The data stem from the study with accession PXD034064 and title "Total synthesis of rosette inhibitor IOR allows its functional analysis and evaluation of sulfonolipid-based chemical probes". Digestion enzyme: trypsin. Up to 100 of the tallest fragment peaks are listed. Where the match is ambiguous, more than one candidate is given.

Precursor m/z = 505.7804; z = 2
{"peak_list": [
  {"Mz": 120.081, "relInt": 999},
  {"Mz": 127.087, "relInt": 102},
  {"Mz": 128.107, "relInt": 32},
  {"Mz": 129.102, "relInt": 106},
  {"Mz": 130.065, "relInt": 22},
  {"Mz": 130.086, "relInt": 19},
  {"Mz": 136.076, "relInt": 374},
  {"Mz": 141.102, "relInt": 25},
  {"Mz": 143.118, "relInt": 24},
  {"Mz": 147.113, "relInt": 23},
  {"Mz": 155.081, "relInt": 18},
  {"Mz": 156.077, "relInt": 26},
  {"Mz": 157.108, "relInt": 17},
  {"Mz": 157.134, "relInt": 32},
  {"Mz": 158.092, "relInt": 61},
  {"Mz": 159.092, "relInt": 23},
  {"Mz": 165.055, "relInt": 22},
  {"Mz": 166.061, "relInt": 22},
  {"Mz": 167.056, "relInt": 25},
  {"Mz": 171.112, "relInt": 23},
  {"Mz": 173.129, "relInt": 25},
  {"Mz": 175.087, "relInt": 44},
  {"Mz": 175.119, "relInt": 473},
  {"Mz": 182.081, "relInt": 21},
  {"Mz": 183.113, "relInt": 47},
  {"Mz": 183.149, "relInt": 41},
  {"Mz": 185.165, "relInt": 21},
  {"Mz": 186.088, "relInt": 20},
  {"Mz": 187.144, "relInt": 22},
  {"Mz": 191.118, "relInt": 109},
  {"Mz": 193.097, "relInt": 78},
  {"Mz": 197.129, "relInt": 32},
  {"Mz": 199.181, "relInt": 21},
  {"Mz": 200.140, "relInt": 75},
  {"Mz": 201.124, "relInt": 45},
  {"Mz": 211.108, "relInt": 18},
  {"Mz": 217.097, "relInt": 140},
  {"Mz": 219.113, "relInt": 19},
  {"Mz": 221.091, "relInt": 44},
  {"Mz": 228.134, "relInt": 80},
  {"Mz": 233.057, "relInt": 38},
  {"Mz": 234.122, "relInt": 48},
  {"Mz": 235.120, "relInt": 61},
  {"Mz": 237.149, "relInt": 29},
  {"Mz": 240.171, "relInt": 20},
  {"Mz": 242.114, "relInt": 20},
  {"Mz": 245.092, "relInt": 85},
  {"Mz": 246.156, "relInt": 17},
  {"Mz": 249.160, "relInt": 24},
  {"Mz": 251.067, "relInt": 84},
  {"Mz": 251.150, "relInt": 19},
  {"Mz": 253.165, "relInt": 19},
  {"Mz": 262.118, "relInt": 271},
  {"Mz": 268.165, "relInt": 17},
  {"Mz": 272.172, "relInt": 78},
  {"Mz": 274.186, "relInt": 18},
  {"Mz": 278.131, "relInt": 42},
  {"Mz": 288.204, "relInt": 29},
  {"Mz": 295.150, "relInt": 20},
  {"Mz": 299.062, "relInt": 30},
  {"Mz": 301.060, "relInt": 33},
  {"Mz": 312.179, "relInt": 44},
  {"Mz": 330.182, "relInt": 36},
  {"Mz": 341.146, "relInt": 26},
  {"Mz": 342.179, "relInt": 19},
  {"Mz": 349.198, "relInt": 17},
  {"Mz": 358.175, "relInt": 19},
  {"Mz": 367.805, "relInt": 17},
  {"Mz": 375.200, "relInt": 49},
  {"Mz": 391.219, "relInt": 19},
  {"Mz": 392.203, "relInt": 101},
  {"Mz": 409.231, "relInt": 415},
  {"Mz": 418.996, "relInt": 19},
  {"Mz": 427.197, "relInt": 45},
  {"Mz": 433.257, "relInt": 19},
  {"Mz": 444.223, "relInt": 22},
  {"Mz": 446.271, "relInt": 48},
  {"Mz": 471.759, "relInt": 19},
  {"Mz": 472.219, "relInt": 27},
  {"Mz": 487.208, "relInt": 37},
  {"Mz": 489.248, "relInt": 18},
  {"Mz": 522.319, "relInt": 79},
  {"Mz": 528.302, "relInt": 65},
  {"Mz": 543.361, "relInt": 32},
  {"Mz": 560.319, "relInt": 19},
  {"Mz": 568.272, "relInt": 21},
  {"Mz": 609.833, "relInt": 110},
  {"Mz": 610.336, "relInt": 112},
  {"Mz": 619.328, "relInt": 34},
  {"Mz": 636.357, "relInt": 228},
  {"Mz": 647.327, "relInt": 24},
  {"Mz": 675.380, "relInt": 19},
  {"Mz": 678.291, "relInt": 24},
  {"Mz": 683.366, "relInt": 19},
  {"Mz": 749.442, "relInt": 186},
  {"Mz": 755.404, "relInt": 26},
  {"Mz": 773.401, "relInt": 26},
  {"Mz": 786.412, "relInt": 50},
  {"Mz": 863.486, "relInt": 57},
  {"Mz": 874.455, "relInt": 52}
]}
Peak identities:
imm F	120.081
y1-H2O+	157.108
y1-NH3+	158.092
y1+	175.119
int(NL-CO)	200.140
int(NL)	228.134
a2+	234.122
int(PH)	235.120
b2-NH3+	245.092
b2+	262.118
y2-NH3+	295.150
y2+	312.179
int(NLN)	342.179
b3-NH3+	358.175
b3+	375.200
y3-H2O+	391.219
y3-NH3+	392.203
y3+	409.231
b4-NH3+	472.219
b4+	489.248
y4+	522.319
y5-NH3+	619.328
y5+	636.357
y6+	749.442
y7+	863.486
Shortlist:
1. FNLNIPHR, almost certain
Modified residues: none | Chemical formula: C46H71N15O11 | Theoretical neutral mass: 1009.5457 Da | Mass error: +0.5 ppm | Intensity explained: 53% | Protein: protein kinase C (PTSG_11595, F2TWN2) | Position in protein: 98-105 | Organism: Salpingoeca rosetta | Stretches of unproven order: none